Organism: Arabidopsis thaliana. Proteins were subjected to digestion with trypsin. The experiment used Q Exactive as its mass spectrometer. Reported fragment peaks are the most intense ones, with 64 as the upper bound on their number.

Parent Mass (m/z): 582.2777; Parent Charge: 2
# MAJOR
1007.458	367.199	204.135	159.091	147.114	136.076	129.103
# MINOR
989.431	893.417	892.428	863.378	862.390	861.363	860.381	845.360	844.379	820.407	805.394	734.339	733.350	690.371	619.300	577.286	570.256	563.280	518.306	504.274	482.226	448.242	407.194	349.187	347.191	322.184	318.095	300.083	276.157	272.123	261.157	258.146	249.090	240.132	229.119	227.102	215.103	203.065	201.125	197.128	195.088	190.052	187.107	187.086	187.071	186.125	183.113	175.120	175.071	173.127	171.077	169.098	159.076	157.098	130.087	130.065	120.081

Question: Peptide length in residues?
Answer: It has 11 residues.

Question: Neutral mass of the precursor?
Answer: Result 1162.541 Da; calc: (m/z − 1.00728) × 2.

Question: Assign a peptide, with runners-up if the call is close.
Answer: GVDSDLETAEK
Confidence in the match: 99%

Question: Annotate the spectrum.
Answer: 147.114 [y1] | 276.157 [y2] | 347.191 [y3] | 448.242 [y4] | 577.286 [y5] | 690.371 [y6] | 805.394 [y7] | 892.428 [y8] | 1007.458 [y9] | 157.098 [b2] | 272.123 [b3] | 130.087 [y1-NH3] | 258.146 [y2-H2O] | 129.103 [a2] | 300.083 [DSD-H2O internal] | 318.095 [DSD internal]

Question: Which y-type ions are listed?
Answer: y1, y2, y3, y4, y5, y6, y7, y8 and y9.